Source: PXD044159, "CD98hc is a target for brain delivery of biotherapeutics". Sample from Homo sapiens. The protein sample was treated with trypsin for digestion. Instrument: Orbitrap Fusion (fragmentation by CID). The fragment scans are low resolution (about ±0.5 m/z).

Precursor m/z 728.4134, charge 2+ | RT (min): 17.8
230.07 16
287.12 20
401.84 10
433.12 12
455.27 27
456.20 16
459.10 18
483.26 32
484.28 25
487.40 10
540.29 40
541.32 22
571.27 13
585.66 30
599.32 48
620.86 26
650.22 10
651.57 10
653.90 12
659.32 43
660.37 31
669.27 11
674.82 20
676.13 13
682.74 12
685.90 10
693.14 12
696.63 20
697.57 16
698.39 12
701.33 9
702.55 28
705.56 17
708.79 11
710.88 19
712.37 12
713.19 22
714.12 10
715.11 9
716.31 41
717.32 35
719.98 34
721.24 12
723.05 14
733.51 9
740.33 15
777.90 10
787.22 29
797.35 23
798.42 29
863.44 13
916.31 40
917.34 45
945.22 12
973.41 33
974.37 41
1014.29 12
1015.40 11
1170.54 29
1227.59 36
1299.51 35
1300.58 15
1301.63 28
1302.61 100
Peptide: [TMT6plex]-GPVGP[Oxidation]SGP[Oxidation]P[Oxidation]GK[TMT6plex]
ID confidence: favoured, 75%
Measured neutral mass: 1454.812 Da
Peaks accounted for:
mz,ion
659.32,y_4
716.31,y_5
916.31,y_7
540.29,b_4
973.41,y_8
483.26,b_3
585.66,y_10++
455.27,a_3
797.35,b_7
287.12,b_1
740.33,b_6
433.12,y_2
712.37,a_6
487.40,y_8++